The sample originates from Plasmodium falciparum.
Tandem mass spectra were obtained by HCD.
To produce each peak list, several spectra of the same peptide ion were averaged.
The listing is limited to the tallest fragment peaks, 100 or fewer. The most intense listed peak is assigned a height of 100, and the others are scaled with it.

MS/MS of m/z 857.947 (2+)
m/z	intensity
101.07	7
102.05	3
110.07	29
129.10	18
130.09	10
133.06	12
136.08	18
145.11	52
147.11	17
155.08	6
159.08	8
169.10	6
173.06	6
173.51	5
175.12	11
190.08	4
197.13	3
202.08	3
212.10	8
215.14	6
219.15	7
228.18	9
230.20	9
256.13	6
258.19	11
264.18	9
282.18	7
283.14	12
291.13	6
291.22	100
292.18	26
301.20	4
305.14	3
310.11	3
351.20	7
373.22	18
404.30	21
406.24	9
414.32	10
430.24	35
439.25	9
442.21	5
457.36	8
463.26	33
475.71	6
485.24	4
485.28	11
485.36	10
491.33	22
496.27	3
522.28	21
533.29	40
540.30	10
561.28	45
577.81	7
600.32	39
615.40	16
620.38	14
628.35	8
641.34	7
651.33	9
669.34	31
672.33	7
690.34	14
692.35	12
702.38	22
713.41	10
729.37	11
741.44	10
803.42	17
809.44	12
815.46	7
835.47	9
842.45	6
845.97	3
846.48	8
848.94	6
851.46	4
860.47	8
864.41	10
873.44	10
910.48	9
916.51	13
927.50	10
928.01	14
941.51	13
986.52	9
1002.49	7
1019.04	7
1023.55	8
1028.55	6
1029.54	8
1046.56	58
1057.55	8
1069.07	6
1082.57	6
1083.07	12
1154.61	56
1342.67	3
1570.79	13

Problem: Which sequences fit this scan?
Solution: (+144.10)-LDGMPALC(+57.02)IHGDK(+144.10) 0.99

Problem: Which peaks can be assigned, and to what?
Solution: 110.07 imm H; 145.11 cleaved tag; 230.20 a1; 258.19 b1; 282.18 internal-PAL; 291.22 y1; 310.11 internal-HGD; 373.22 b2; 406.24 y2; 430.24 b3; 442.21 internal-PALC(+57.02); 463.26 y3; 533.29 a4; 561.28 b4; 577.81 y9++; 600.32 y4; 692.35 internal-PALC(+57.02)IH; 713.41 y5; 729.37 b6; 842.45 b7; 848.94 precursor-H2O++; 873.44 y6; 986.52 y7; 1002.49 b8; 1057.55 y8; 1154.61 y9; 1342.67 y11

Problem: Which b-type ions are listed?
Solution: b1, b2, b3, b4, b6, b7 and b8.